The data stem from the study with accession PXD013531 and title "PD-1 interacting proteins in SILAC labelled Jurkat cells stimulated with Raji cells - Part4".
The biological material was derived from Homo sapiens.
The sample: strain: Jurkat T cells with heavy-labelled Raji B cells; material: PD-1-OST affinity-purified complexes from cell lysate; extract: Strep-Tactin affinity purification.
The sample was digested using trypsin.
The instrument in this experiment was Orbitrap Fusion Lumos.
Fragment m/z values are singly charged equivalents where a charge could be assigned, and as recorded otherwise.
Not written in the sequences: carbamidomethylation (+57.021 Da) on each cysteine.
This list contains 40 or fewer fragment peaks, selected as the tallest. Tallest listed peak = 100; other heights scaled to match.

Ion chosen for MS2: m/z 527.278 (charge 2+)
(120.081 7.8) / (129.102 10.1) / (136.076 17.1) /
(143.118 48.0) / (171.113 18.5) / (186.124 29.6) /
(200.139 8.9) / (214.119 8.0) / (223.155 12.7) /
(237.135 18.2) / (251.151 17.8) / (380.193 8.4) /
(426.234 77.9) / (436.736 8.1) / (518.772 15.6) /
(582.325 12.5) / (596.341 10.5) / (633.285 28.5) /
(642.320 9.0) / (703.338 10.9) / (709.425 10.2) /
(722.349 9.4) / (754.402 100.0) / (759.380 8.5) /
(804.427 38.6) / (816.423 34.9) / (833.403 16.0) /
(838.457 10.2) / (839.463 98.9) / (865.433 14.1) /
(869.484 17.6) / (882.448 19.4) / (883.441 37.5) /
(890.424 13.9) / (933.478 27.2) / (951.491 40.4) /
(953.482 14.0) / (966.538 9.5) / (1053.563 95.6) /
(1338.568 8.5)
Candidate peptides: {"GIEPTGNMVK(+8.01)": "toss-up, 40%"}
Neutral mass: 1052.541 Da
What each peak is: a2 143.118; b2 171.113; parent-NH3 2+ 518.772; y7 754.402; y8-H2O 865.433; y8 883.441